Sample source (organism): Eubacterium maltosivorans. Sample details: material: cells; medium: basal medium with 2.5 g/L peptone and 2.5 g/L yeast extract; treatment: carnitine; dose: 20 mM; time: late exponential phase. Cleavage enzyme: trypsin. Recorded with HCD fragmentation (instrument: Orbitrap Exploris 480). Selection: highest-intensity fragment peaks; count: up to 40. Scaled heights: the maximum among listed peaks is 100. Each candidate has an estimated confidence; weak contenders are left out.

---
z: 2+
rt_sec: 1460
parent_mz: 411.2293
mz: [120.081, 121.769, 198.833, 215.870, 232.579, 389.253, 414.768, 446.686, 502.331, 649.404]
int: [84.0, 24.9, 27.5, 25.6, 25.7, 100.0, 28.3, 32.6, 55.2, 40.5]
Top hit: GDFLTLR - near certain
Modified residues: none; Chemical formula: C37H60N10O11; Calculated mass: 820.4443 Da; Share of listed intensity explained: 63%; Protein's organism: Eubacterium maltosivorans; Observed mass: 820.444 Da
Fragment ions: y3 +TLR 389.253, y4 +L 502.331, y5 +F 649.404, F immonium 120.081